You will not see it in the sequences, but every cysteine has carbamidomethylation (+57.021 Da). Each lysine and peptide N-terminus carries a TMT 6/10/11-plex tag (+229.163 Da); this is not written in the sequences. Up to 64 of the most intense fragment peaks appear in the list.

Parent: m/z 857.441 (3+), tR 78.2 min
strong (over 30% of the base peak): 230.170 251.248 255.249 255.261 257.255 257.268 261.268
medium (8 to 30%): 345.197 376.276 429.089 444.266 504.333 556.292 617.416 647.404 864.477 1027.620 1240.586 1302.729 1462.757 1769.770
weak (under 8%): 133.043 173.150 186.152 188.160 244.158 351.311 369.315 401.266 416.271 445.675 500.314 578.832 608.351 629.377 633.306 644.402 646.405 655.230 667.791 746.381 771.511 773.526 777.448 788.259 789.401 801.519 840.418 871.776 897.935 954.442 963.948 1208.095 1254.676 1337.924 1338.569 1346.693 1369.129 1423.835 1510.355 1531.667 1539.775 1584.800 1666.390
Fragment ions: 376.28 is y1+ +K; 504.33 is y2+ +Q; 617.42 is y3+ +L; 777.45 is y4+ +C; 864.48 is y5+ +S; 1240.59 is y8+ +CSE; 1769.77 is y13+; 345.20 is b1+ +D; 444.27 is b2+ +V; 801.52 is b3+ +K; 401.27 is b3++; 1027.62 is b5+ +PE; 578.83 is b6++ +E; 789.40 is b10++; 244.16 is y2-NH3++; 416.27 is a2+; 773.53 is a3+; 133.04 is Imm-C(cam); 230.17 is intact tag
Best hit: DVKPEESSCSESCLQK
How sure: 99%
Other contenders: none in contention
Chemical formula: C98[13C]12H183N24[15N]3O38S2
Intensity explained: 30%
Bonds covered: 12 of 15
Protein match: Mitochondrial import inner membrane translocase subunit (A0A3Q2CLT9)
Taxon: Cyprinodon variegatus
Measured neutral mass: 2569.301 Da

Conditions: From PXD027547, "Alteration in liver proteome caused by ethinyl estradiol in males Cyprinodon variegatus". Origin (species): Cyprinodon variegatus. The sample: run type: fraction series; material: liver; sex: male; TMT mix: 5 ethinyl estradiol 100 ng/L pools and 5 solvent control (DMSO) pools; time: 7 days exposure. Digestion was done with trypsin. Instrument = LTQ Orbitrap Elite.